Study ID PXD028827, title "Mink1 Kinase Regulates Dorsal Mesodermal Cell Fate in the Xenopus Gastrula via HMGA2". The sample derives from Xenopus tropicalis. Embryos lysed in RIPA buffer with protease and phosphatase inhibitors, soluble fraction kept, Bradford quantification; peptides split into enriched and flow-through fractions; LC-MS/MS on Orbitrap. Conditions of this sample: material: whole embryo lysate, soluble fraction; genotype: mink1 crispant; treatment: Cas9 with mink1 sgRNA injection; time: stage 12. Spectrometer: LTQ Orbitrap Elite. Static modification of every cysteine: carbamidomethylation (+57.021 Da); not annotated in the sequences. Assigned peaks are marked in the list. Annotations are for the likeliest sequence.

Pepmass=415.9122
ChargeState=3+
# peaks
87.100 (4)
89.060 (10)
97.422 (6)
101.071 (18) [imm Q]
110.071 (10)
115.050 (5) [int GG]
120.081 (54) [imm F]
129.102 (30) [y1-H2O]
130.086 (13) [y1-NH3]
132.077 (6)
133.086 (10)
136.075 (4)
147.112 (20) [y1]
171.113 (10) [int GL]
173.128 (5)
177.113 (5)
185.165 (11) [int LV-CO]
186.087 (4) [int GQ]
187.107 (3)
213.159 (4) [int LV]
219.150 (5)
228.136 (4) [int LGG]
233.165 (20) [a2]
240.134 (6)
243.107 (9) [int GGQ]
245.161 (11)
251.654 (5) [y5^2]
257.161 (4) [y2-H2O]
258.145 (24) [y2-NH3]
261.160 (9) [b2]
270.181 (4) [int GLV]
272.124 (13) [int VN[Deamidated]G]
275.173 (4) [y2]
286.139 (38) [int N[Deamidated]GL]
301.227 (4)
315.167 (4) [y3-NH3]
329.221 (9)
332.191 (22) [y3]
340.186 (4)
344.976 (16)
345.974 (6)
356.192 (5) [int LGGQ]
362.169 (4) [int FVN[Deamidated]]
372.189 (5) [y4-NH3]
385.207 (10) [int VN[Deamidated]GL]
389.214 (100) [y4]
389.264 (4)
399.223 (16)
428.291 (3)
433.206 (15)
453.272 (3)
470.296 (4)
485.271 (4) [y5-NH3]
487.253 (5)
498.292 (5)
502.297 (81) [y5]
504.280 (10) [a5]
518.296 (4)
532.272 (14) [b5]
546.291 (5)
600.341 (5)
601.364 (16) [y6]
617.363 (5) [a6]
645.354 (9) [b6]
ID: LFVN[Deamidated]GLVLGGQK
Certainty: 99%
Other possibilities: none found
Theoretical neutral mass: 1244.7129 Da
Precursor mass error: +1.5 ppm
Matched intensity: 75%
Bonds covered: 8 of 11
Order not fixed by the main ion series: L1-F2, V3-G5